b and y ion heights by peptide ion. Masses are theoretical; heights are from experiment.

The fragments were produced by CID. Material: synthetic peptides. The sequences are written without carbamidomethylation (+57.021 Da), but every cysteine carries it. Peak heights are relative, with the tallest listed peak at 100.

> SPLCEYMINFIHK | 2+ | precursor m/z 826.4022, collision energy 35
284.1717,19 (y2+)
298.1761,8 (b3+)
386.2292,3 (y6++)
397.2558,27 (y3+)
458.2068,20 (b4+)
533.2811,4 (y8++)
544.3242,32 (y4+)
587.2494,33 (b5+)
597.8024,13 (y9++)
658.3671,100 (y5+)
677.8177,61 (y10++)
734.3598,84 (y11++)
750.3127,37 (b6+)
753.3494,79 (b12++)
771.4512,89 (y6+)
782.8862,57 (y12++)
881.3532,33 (b7+)
902.4917,76 (y7+)
994.4373,49 (b8+)
1065.5551,80 (y8+)
1108.4802,14 (b9+)
1194.5975,68 (y9+)
1255.5486,21 (b10+)
1354.6283,35 (y10+)
1368.6327,31 (b11+)
1467.7123,9 (y11+)
1505.6915,28 (b12+)

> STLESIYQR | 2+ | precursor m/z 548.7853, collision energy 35
175.1190,7 (y1+)
189.0870,7 (b2+)
302.1711,5 (b3+)
303.1775,16 (y2+)
431.2137,32 (b4+)
454.7455,65 (y7++)
466.2408,84 (y3+)
505.2693,3 (y8++)
518.2457,12 (b5+)
579.3250,25 (y4+)
631.3297,17 (b6+)
666.3569,100 (y5+)
794.3931,5 (b7+)
795.3995,53 (y6+)
908.4836,30 (y7+)
922.4517,8 (b8+)

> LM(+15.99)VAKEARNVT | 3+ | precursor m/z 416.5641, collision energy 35
120.0655,3 (y1+)
261.1267,22 (b2+)
280.1673,1 (b5++)
344.6885,2 (b6++)
345.1825,2 (y6++)
360.1952,7 (b3+)
380.2071,3 (b7++)
409.2299,6 (y7++)
431.2323,4 (b4+)
444.7485,15 (y8++)
458.2577,2 (b8++)
489.2780,3 (y4+)
494.2827,100 (y9++)
515.2791,10 (b9++)
559.3272,6 (b5+)
560.3151,7 (y5+)
564.8134,51 (b10++)
567.8004,45 (y10++)
689.3577,5 (y6+)

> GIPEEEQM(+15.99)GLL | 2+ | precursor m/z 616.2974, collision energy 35
245.1860,4 (y2+)
302.2074,7 (y3+)
397.2082,37 (b4+)
449.2428,22 (y4+)
526.2507,56 (b5+)
577.3014,100 (y5+)
655.2933,78 (b6+)
706.3440,67 (y6+)
783.3519,33 (b7+)
835.3866,67 (y7+)
930.3873,44 (b8+)
987.4088,63 (b9+)
1061.4819,11 (y9+)
1100.4928,93 (b10+)

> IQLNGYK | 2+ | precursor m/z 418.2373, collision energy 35
242.1499,31 (b2+)
355.2340,3 (b3+)
361.6952,5 (y6++)
367.1976,2 (y3+)
481.2405,8 (y4+)
594.3246,100 (y5+)
689.3617,1 (b6+)
722.3832,17 (y6+)

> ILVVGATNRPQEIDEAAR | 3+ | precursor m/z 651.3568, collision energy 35
227.1754,14 (b2+)
281.1350,3 (y5++)
326.2438,17 (b3+)
425.3122,10 (b4+)
446.2358,3 (y4+)
462.7849,3 (b9++)
482.3337,3 (b5+)
514.7540,4 (y9++)
553.3708,5 (b6+)
561.2627,3 (y5+)
592.8046,2 (y10++)
639.8619,11 (b12++)
674.3468,1 (y6+)
696.4039,2 (b13++)
700.3499,19 (y12++)
735.8684,18 (y13++)
764.3792,100 (y14++)
813.9133,74 (y15++)
853.9572,1 (b16++)
863.4476,83 (y16++)
919.9896,4 (y17++)
924.5625,2 (b9+)
1028.5007,3 (y9+)

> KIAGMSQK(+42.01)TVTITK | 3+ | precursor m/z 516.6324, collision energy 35
147.1128,2 (y1+)
185.6261,3 (b4++)
242.1863,5 (b2+)
248.1605,10 (y2+)
251.1463,1 (b5++)
281.1840,4 (y5++)
294.6623,2 (b6++)
313.2234,7 (b3+)
331.7078,9 (y6++)
358.6916,11 (b7++)
361.2445,12 (y3+)
370.2449,6 (b4+)
416.7606,17 (y7++)
443.7444,91 (b8++)
462.2922,48 (y4+)
480.7899,19 (y8++)
494.2682,34 (b9++)
501.2854,45 (b5+)
524.3058,21 (y9++)
543.8024,17 (b10++)
561.3607,36 (y5+)
588.3174,11 (b6+)
589.8261,8 (y10++)
594.3263,10 (b11++)
618.3369,19 (y11++)
650.8683,7 (b12++)
653.8554,28 (y12++)
662.4083,100 (y6+)
701.3922,47 (b13++)
710.3974,10 (y13++)
716.3760,8 (b7+)
832.5139,41 (y7+)
886.4815,14 (b8+)
987.5292,1 (b9+)